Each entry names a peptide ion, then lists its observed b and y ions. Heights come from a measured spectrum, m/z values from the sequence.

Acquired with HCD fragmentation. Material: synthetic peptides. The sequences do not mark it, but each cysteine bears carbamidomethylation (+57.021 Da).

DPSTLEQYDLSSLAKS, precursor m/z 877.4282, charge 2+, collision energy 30
1541.769 <22> y(14);
1454.737 <18> y(13);
1353.690 <53> y(12);
1240.606 <100> y(11);
1111.563 <57> y(10);
1049.442 <15> b(9);
983.504 <57> y(9);
934.415 <11> b(8);
820.441 <49> y(8);
819.915 <8> y(15)++;
771.352 <22> b(7);
705.414 <26> y(7);
643.293 <49> b(6);
592.330 <46> y(6);
556.285 <7> y(10)++;
514.251 <34> b(5);
505.298 <42> y(5);
418.266 <18> y(4);
401.167 <31> b(4);
305.182 <38> y(3);
300.119 <42> b(3);
234.145 <47> y(2);
213.087 <58> b(2)

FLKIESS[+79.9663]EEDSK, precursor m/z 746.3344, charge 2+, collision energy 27
1258.524 <29> b(10);
1231.509 <18> y(10);
1103.414 <36> y(9);
990.330 <17> y(8);
861.287 <27> y(7);
672.800 <16> y(11)++;
631.381 <38> b(5);
616.258 <100> y(10)++;
607.257 <20> y(5);
502.339 <55> b(4);
478.214 <17> y(4);
389.255 <22> b(3);
349.172 <24> y(3);
261.160 <29> b(2);
234.145 <80> y(2);
147.113 <34> y(1)

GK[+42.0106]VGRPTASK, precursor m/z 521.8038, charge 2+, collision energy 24
896.495 <62> b(9);
815.473 <100> y(8);
809.463 <41> b(8);
738.426 <6> b(7);
716.405 <74> y(7);
540.325 <25> b(5);
503.282 <23> y(5);
493.293 <11> y(9)++;
448.751 <19> b(9)++;
408.240 <13> y(8)++;
327.203 <28> b(3);
305.182 <13> y(3);
234.145 <39> y(2);
228.134 <96> b(2);
147.113 <37> y(1)

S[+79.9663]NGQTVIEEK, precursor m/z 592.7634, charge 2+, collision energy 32
1017.521 <5> y(9);
903.478 <40> y(8);
846.457 <77> y(7);
718.398 <93> y(6);
617.350 <49> y(5);
518.282 <100> y(4);
405.198 <47> y(3);
339.070 <5> b(3);
276.155 <55> y(2);
147.113 <36> y(1)

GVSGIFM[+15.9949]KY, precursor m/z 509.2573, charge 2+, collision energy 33
861.417 <93> y(7);
774.385 <36> y(6);
717.364 <17> y(5);
604.280 <100> y(4);
457.212 <48> y(3);
431.212 <7> y(7)++;
414.235 <3> b(5);
310.176 <74> y(2);
301.151 <9> b(4);
244.129 <14> b(3);
182.081 <13> y(1);
157.097 <85> b(2)

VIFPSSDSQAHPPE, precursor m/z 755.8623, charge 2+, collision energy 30
1298.565 <16> y(12);
1169.559 <2> b(11);
1151.496 <78> y(11);
1054.444 <26> y(10);
967.412 <13> y(9);
880.380 <5> y(8);
765.353 <9> y(7);
649.786 <70> y(12)++;
576.252 <100> y(11)++;
550.262 <3> y(5);
479.225 <11> y(4);
360.228 <9> b(3);
342.166 <73> y(3);
245.113 <14> y(2);
213.160 <85> b(2);
148.060 <3> y(1)